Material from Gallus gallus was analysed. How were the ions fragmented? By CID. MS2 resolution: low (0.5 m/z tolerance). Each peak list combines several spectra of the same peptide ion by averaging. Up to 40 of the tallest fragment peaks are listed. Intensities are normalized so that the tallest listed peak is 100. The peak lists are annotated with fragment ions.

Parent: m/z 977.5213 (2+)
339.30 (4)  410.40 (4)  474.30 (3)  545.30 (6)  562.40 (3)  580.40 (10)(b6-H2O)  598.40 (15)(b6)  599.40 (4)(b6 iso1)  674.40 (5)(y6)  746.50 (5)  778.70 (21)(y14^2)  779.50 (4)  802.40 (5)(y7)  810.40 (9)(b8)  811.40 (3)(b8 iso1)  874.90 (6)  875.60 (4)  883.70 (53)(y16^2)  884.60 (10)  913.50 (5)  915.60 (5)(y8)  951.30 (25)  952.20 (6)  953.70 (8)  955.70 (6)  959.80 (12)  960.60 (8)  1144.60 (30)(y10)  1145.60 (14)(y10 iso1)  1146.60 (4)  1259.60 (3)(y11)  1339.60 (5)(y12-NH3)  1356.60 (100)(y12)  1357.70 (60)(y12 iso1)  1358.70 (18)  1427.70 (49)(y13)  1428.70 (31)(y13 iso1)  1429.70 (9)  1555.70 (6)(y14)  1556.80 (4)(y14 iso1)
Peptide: STPIKAPDTQLQNQGSLR
Reliability: firm
PTMs: none; Chemical formula: C82H140N26O29; Intensity explained: 74%; Order not shown by the fragments: S1-T2, P3-I4, T9-Q10, N13-R18